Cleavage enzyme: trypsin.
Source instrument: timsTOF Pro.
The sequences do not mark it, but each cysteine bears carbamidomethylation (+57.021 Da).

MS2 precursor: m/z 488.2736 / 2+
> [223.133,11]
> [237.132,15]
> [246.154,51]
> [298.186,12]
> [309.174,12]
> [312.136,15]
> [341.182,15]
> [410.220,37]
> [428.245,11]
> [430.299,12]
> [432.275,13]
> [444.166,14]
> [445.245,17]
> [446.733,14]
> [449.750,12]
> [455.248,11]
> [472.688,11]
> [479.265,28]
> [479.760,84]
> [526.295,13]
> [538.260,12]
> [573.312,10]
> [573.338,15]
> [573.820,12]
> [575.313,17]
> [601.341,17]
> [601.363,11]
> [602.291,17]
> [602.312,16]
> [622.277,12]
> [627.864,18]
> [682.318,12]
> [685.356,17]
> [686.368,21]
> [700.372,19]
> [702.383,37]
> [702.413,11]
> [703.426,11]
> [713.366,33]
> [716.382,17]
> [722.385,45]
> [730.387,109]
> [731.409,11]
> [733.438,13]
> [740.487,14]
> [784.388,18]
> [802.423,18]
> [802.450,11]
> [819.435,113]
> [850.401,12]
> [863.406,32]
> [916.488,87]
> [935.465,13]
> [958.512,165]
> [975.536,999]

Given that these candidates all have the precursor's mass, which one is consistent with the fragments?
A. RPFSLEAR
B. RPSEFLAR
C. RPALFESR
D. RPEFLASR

Candidate A, RPFSLEAR.

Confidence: 0.99
Peak assignments: 246.154: y2, 575.313: y5, 722.385: y6, 819.435: y7, 410.220: y7^2, 601.341: b5, 730.387: b6, 237.132: b2-NH3, 713.366: b6-NH3, 784.388: b7-NH3, 479.265: precursor-H2O^2, 479.760: precursor-NH3^2, 975.536: precursor, 445.245: int. PFSL